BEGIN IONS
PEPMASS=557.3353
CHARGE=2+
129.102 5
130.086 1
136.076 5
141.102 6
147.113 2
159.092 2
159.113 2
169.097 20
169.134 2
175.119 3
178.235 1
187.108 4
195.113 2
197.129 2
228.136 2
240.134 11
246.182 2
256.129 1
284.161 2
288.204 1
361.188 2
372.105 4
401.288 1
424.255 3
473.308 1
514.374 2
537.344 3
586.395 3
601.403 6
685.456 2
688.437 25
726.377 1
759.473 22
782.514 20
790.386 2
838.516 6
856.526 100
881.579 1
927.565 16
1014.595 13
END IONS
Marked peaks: 175.12 y1 +R; 288.20 y2 +L; 401.29 y3 +L; 514.37 y4 +L; 601.40 y5 +S; 688.44 y6 +S; 759.47 y7 +A; 856.53 y8 +P; 927.57 y9 +A; 1014.60 y10 +S; 187.11 b2 +VS; 838.52 y8-H2O; 169.10 b2-H2O; 240.13 b3-H2O; 159.11 a2; 256.13 internal-SAP
Peptide call: VSAPASSLLLR, probability 99%
Cleavages seen: 10 of 10 | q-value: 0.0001 | Protein: Zinc finger CCCH domain-containing protein 14 (LOC113495671, A0A7E5VPS4) | Species: Trichoplusia ni | Observed mass: 1112.656 Da

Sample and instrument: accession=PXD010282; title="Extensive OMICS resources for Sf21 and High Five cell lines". Organisms in this study: Spodoptera frugiperda and Trichoplusia ni. The sample: strain: High Five; material: cells; extract: tryptic peptides, high pH reversed-phase prefractionated; method: MaxQuant Andromeda peak list, HCD FTMS. The digesting enzyme was trypsin. Fragment m/z values are singly charged equivalents where a charge could be assigned, and as recorded otherwise.